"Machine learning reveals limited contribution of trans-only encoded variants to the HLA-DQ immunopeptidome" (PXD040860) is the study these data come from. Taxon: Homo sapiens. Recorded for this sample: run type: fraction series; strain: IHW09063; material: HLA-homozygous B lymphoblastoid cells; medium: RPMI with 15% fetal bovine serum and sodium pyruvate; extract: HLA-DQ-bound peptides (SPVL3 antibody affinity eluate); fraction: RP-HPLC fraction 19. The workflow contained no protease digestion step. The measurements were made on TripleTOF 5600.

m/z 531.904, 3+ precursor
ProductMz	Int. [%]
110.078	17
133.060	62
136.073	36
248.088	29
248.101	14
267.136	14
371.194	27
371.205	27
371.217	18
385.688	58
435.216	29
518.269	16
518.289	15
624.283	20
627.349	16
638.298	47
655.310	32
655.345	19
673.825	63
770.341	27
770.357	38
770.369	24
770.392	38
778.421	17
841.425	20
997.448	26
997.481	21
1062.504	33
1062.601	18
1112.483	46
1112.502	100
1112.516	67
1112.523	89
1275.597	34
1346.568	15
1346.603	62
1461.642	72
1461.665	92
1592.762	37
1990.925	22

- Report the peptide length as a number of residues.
  Number of residues: 13.

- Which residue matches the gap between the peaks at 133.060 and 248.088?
  Difference 115.028, in line with aspartate (D) (residue mass 115.027).

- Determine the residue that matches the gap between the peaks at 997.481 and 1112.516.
  A difference of 115.035 is observed; it matches aspartate (D), residue mass 115.027.

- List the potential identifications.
  1) RVDFHDVQDYADN, probability 99%

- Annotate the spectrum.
  y1: 133.060
y2: 248.088
b3: 371.205
b4: 518.269
b5: 655.345
b6: 770.357
b6++: 385.688
b7++: 435.216
b8: 997.481
b9: 1112.516
b10: 1275.597
b10++: 638.298
b11: 1346.603
b11++: 673.825
b12: 1461.642
immonium Y: 136.073

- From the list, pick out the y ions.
  y1 and y2.